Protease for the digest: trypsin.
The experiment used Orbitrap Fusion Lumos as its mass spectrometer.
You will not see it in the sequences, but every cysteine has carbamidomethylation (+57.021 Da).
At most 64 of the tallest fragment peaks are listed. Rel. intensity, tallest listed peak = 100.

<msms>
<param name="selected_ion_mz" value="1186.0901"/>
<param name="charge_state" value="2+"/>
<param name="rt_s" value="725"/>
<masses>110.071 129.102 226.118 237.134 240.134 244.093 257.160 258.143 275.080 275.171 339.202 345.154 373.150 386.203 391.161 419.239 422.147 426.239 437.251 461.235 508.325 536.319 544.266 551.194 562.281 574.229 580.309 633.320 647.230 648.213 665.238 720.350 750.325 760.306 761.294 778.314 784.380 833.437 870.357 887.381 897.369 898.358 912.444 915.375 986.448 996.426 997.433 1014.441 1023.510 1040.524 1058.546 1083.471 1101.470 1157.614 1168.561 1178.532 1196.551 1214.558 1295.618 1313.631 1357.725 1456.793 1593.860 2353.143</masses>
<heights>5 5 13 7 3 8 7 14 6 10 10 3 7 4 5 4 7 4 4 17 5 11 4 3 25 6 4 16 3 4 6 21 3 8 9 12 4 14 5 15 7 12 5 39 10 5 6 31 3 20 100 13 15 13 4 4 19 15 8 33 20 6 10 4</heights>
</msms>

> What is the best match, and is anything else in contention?
ENFCNIHVSLVPQLSATGEQK, very high

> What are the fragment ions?
1058.55 y10, 915.38 b7, 1313.63 b11, 1014.44 b8, 562.28 y5, 720.35 y7, 1357.73 y13, 1040.52 y10-H2O, 1196.55 b10-H2O, 461.24 y4, 633.32 y6, 887.38 a7, 1101.47 b9, 1214.56 b10, 258.14 y2-NH3, 833.44 y8, 1083.47 b9-H2O, 226.12 PQ internal, 1157.61 y11, 898.36 b7-NH3, 778.31 b6, 275.17 y2, 986.45 a8, 1593.86 y15, 339.20 PQL internal, 761.29 b6-NH3, 1295.62 b11-H2O, 760.31 b6-H2O, 244.09 b2, 897.37 b7-H2O, 237.13 HV internal, 422.15 NFC internal, 257.16 y2-H2O, 373.15 b3-H2O, 275.08 CN internal, 1456.79 y14, 997.43 b8-H2O M+1, 665.24 b5, 110.07 H immonium, 391.16 b3, 996.43 b8-H2O, 129.10 y1-H2O, 437.25 IHVS internal, 648.21 b5-NH3, 544.27 y5-H2O, 386.20 y3-H2O, 647.23 b5-H2O, 750.33 a6, 551.19 b4